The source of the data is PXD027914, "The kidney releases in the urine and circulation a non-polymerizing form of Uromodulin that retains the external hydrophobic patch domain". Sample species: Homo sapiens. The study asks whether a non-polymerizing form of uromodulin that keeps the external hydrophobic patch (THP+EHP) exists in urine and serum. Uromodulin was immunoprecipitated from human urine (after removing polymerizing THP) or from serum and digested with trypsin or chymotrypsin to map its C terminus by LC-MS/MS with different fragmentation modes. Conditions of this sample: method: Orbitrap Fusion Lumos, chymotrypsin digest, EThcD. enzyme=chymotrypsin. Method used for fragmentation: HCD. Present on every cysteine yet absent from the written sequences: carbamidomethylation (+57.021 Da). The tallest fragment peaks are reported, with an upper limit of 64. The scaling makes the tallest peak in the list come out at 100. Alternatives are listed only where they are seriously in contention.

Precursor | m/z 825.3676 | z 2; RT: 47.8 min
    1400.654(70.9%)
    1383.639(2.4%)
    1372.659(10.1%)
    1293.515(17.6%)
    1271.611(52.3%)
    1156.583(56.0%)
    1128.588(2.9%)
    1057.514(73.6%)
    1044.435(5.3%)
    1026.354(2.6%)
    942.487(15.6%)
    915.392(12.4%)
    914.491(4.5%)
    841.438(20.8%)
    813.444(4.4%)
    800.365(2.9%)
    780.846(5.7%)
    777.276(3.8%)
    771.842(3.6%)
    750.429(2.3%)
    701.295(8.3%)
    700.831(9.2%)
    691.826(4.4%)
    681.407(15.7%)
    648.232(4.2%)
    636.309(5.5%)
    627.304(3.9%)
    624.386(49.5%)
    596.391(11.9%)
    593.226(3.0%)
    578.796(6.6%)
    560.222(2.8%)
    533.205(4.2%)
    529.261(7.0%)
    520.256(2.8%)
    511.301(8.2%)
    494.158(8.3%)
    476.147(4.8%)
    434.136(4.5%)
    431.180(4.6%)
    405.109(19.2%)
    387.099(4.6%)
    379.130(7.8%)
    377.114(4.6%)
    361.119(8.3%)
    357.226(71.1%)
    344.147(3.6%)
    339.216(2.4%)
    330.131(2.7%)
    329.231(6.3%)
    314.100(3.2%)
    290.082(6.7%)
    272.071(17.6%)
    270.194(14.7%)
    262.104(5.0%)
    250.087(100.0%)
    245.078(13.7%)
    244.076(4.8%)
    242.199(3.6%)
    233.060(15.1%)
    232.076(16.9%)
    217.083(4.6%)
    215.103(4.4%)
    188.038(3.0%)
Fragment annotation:
| m/z | ion |
|---|---|
| 215.103 | internal-DV |
| 217.083 | internal-TD |
| 232.076 | y2-H2O |
| 242.199 | a2 |
| 245.078 | internal-DE |
| 250.087 | y2 |
| 270.194 | b2 |
| 272.071 | internal-EC-H2O |
| 290.082 | internal-EC |
| 329.231 | a3 |
| 330.131 | internal-DVD |
| 339.216 | b3-H2O |
| 344.147 | internal-VDE |
| 357.226 | b3 |
| 361.119 | y3-H2O |
| 377.114 | internal-CTD |
| 379.130 | y3 |
| 387.099 | internal-DEC-H2O |
| 405.109 | internal-DEC |
| 431.180 | internal-TDVD |
| 434.136 | internal-GCTD |
| 476.147 | y4-H2O |
| 494.158 | y4 |
| 511.301 | b5 |
| 520.256 | b10-H2O 2+ |
| 529.261 | b10 2+ |
| 578.796 | b11 2+ |
| 593.226 | y5 |
| 596.391 | a6 |
| 624.386 | b6 |
| 627.304 | b12-H2O 2+ |
| 636.309 | b12 2+ |
| 681.407 | b7 |
| 691.826 | b13-H2O 2+ |
| 700.831 | b13 2+ |
| 771.842 | b14-H2O 2+ |
| 780.846 | b14 2+ |
| 813.444 | a8 |
| 841.438 | b8 |
| 914.491 | a9 |
| 942.487 | b9 |
| 1026.354 | y9 |
| 1057.514 | b10 |
| 1128.588 | a11 |
| 1156.583 | b11 |
| 1271.611 | b12 |
| 1293.515 | y12 |
| 1372.659 | a13 |
| 1383.639 | b13-NH3 |
| 1400.654 | b13 |
ID: RLSPGLGCTDVDECA, probability 99%
Modifications: only the fixed ones | Chemical formula: C65H108N20O26S2 | Theoretical neutral mass: 1648.7185 Da | Explained intensity: 91% | Precursor neutral mass: 1648.721 Da | Peptide ends: one end was not made by the enzyme